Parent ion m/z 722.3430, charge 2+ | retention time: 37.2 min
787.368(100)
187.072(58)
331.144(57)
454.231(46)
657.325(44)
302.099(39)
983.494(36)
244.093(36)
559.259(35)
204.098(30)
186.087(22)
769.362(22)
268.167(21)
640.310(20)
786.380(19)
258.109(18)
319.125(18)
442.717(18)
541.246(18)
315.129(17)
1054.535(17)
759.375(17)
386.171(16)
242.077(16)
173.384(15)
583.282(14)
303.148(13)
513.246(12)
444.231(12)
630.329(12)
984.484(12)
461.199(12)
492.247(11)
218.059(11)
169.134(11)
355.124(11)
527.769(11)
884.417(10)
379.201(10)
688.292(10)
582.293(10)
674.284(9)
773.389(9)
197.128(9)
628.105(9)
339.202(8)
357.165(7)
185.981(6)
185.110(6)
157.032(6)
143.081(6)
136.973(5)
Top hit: C[+57.0215]GILN[+0.9840]VEPVAADQG
P(correct): 99%
Mods: carbamidomethylation on C1 and deamidation on N5
Elemental formula: C60H98N16O23S
Monoisotopic mass: 1442.6711 Da
Error: +0.2 ppm
Matched intensity: 78%
Bonds covered: 10 of 13
Protein match: DUF4232 domain-containing protein (FEAC_03240, A0A0D8FYV9)
Location: 199-212
Protein's organism: Ferrimicrobium acidiphilum
Observed mass: 1442.671 Da
Order not fixed by the main ion series: C1-G2, V6-E7, Q13-G14
Identified fragments:
787.368(100) b7+
187.072(58) y2-NH3+
331.144(57) b3+
454.231(46) PVAAD internal
657.325(44) y7+
302.099(39) y3-NH3+
983.494(36) b9+
244.093(36) DQ internal
559.259(35) b5+
204.098(30) y2+
186.087(22) y2-H2O+
769.362(22) b7-H2O+
268.167(21) PVA internal
640.310(20) b6-H2O+
786.380(19) n/a
258.109(18) AAD internal
319.125(18) y3+
442.717(18) n/a
541.246(18) b5-H2O+
315.129(17) ADQ internal
1054.535(17) b10+
759.375(17) a7+
386.171(16) AADQ internal
242.077(16) n/a
173.384(15) n/a
583.282(14) n/a
303.148(13) a3+
513.246(12) n/a
444.231(12) b4+
630.329(12) n/a
984.484(12) n/a
461.199(12) y5+
492.247(11) n/a
218.059(11) b2+
169.134(11) PV-CO internal
355.124(11) n/a
527.769(11) n/a
884.417(10) b8+
379.201(10) n/a
688.292(10) n/a
582.293(10) PVAADQ internal
674.284(9) n/a
773.389(9) n/a
197.128(9) PV internal
628.105(9) n/a
339.202(8) PVAA internal
357.165(7) n/a
185.981(6) n/a
185.110(6) n/a
157.032(6) n/a
143.081(6) AA internal
136.973(5) n/a

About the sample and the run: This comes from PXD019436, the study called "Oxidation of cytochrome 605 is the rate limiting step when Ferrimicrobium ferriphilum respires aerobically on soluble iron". Biological source: Ferrimicrobium acidiphilum DSM 19497. Conditions of this sample: strain: DSM 19497; material: cells. Proteolysis was carried out with trypsin. The measurements used Orbitrap Fusion as the mass spectrometer and HCD for fragmentation.